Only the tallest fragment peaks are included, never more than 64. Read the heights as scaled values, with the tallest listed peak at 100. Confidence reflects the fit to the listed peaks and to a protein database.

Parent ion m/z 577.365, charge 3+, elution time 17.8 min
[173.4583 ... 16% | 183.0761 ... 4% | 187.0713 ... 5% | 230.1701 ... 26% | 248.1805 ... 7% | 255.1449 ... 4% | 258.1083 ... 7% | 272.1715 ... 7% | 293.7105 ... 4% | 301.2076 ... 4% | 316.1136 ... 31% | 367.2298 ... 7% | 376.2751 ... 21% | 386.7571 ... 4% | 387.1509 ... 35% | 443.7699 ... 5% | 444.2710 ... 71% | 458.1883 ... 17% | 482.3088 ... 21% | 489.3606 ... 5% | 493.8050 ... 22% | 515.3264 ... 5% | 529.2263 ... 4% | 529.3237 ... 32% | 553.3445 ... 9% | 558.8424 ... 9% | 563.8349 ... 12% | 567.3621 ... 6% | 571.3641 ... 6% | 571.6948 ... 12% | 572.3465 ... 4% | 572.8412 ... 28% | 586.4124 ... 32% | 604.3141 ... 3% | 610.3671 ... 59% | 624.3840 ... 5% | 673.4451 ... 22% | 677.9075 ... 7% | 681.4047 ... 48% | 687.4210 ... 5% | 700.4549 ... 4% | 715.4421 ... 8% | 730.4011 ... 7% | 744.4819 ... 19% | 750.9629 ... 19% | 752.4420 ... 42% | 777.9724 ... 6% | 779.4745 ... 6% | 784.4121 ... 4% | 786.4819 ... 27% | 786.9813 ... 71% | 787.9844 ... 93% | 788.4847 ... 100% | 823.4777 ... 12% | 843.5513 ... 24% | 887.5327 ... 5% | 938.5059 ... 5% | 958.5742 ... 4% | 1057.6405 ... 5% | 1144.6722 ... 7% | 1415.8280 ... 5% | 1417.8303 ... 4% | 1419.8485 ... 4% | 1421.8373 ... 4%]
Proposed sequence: (+229.16)-ANK(+229.16)DVASPLK(+229.16)
Conf.: 0.99
Not ruled out: none
Calculated monoisotopic mass: 1729.0707 Da
Explained intensity: 34%
From protein: Nucleoporin NUP188 (NUP188, Q5SRE5)
Position in protein: 63-72
Taxon: Homo sapiens
Measured neutral mass: 1729.073 Da
Annotated peaks:
- 230.1701: whole tag
- 293.7105: y3++
- 301.2076: b1
- 376.2751: y1
- 386.7571: b3++
- 444.2710: b4++
- 489.3606: y2
- 493.8050: b5++
- 529.3237: b6++
- 563.8349: b7-H2O++
- 571.3641: p-H2O+++
- 571.6948: p-H2O+++ isotope
- 572.8412: b7++
- 586.4124: y3
- 673.4451: y4
- 677.9075: b9++
- 715.4421: y9++
- 744.4819: y5
- 843.5513: y6
- 887.5327: b4
- 958.5742: y7
- 1057.6405: b6
- 1144.6722: b7

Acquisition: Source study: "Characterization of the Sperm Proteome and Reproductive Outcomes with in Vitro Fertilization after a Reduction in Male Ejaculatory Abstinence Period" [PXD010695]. Sample origin: Homo sapiens. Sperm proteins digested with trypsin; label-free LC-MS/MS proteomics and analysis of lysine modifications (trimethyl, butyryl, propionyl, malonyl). Recorded for this sample: material: sperm from semen; clinical group: normal. Peptides were produced with trypsin as the protease. Run on Orbitrap Fusion, fragmented with HCD.